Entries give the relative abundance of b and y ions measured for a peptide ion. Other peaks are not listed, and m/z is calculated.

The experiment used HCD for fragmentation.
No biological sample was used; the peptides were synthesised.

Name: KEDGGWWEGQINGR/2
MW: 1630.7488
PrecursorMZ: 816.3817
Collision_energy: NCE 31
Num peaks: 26
175.12 89 y1
232.14 100 y2
258.14 26 b2
346.18 14 y3
373.17 96 b3
430.19 4 b7 2+
430.19 4 b4
480.24 1 y8 2+
487.21 5 b5
573.28 4 y9 2+
587.33 8 y5
630.30 9 y11 2+
644.35 19 y6
673.29 9 b6
729.33 3 b13 2+
752.33 6 y13 2+
859.37 5 b7
959.47 37 y8
988.42 10 b8
1045.44 2 b9
1145.55 5 y9
1173.50 6 b10
1259.59 19 y11
1286.58 8 b11
1374.62 11 y12
1503.66 14 y13

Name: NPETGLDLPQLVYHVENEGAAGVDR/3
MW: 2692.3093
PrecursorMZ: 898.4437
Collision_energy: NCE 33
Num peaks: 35
175.12 34 y1
212.10 46 b2
290.15 5 y2
341.15 32 b3
442.19 6 b4
446.24 14 y4
499.21 5 b5
517.27 9 y5
588.31 4 y6
612.30 6 b6
627.30 15 y12 2+
645.33 23 y7
708.83 16 y13 2+
727.33 4 b7
758.36 3 y14 2+
774.37 7 y8
814.90 11 y15 2+
840.41 7 b8
888.42 23 y9
927.46 100 y17 2+
984.00 24 y18 2+
1017.46 58 y10
1041.52 16 y19 2+
1065.52 4 b10
1098.06 9 y20 2+
1116.53 58 y11
1126.57 20 y21 2+
1177.09 20 y22 2+
1178.61 11 b11
1241.61 6 y23 2+
1253.59 57 y12
1416.65 77 y13
1515.72 27 y14
1628.80 5 y15
1853.91 13 y17

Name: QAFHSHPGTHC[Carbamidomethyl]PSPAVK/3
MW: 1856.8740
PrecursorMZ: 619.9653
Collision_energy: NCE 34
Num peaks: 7
147.11 77 y1
246.18 28 y2
414.27 54 y4
575.79 100 y11 2+
598.36 59 y6
829.90 42 y15 2+
1150.57 41 y11

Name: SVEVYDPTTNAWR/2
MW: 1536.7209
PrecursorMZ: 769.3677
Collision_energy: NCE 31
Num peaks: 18
175.12 100 y1
187.11 49 b2
316.15 69 b3
361.20 6 y2
415.22 28 b4
480.73 1 y8 2+
578.28 2 b5
611.80 2 y10 2+
647.33 13 y5
676.32 1 y11 2+
748.37 8 y6
845.43 78 y7
960.45 27 y8
992.46 2 b9
1106.50 2 b10
1123.52 18 y9
1222.59 14 y10
1351.63 4 y11

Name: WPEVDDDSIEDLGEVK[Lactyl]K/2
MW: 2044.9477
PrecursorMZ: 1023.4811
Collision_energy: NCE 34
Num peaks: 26
147.11 22 y1
284.14 24 b2
347.23 100 y2
413.18 46 b3
446.30 39 y3
512.25 5 b4
575.34 9 y4
627.28 10 b5
632.36 46 y5
742.30 8 b6
745.45 40 y6
857.33 6 b7
860.47 26 y7
930.44 17 y16 2+
944.36 7 b8
989.51 35 y8
1057.45 8 b9
1102.60 9 y9
1189.63 28 y10
1301.52 14 b11
1304.66 13 y11
1414.60 8 b12
1419.68 18 y12
1534.71 29 y13
1633.78 20 y14
1762.82 6 y15

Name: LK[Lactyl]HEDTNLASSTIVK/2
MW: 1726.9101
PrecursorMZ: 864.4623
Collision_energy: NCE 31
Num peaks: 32
147.11 61 y1
246.18 46 y2
314.21 40 b2
359.27 12 y3
451.27 37 b3
455.72 3 b7 2+
460.31 5 y4
512.26 17 b8 2+
547.34 9 y5
547.78 10 b9 2+
580.31 32 b4
591.29 7 b10 2+
634.38 18 y6
634.81 5 b11 2+
695.34 12 b5
705.41 24 y7
707.86 100 y13 2+
796.38 14 b6
807.92 27 y14 2+
818.50 9 y8
910.43 22 b7
932.54 1 y9
1023.51 12 b8
1033.59 12 y10
1094.55 5 b9
1148.62 8 y11
1268.61 4 b11
1277.66 27 y12
1369.66 5 b12
1414.72 41 y13
1482.74 5 b13
1581.81 3 b14

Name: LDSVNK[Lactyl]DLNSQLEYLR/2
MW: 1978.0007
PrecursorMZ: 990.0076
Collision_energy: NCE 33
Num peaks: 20
175.12 29 y1
229.12 31 b2
288.20 18 y2
316.15 39 b3
415.22 3 b4
451.27 35 y3
529.26 9 b5
580.31 25 y4
693.39 22 y5
729.38 8 b6
821.45 16 y6
844.40 6 b7
908.48 42 y7
957.49 2 b8
1022.53 68 y8
1135.61 58 y9
1250.64 100 y10
1450.75 38 y11
1564.80 48 y12
1750.90 3 y14

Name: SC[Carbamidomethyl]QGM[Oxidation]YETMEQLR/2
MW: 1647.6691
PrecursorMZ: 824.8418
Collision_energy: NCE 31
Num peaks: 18
175.12 92 y1
288.20 81 y2
376.13 1 b3
416.26 34 y3
433.15 8 b4
535.25 2 y8 2+
545.30 38 y4
608.77 5 y9 2+
676.34 52 y5
701.31 10 y11 2+
743.25 2 b6
777.39 91 y6
906.43 100 y7
1069.50 82 y8
1104.38 5 b9
1216.53 19 y9
1273.56 75 y10
1401.61 19 y11

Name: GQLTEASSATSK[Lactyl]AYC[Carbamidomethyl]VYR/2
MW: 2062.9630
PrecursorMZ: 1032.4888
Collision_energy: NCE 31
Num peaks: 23
175.12 46 y1
186.09 100 b2
299.17 70 b3
338.18 40 y2
400.22 39 b4
437.25 31 y3
529.26 9 b5
600.30 13 b6
687.33 9 b7
768.36 1 y13 2+
774.36 5 b8
831.38 5 y6
845.40 7 b9
946.45 6 b10
1003.98 3 y17 2+
1118.53 1 y8
1219.58 6 y9
1233.60 3 b12
1290.61 3 y10
1304.63 1 b13
1377.65 2 y11
1467.70 3 b14
1535.72 1 y13

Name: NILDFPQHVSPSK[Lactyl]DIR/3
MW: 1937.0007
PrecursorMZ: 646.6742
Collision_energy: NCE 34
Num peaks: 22
175.12 16 y1
228.13 37 b2
288.20 72 y2
341.22 6 b3
394.22 2 y6 2+
403.23 3 y3
456.25 3 b4
555.80 20 y9 2+
619.83 2 y10 2+
624.82 4 b11 2+
668.35 36 y11 2+
690.38 3 y5
741.89 30 y12 2+
787.43 42 y6
799.40 15 y13 2+
855.94 25 y14 2+
874.46 100 y7
973.53 52 y8
1110.59 37 y9
1238.65 10 y10
1335.67 9 b12
1335.70 9 y11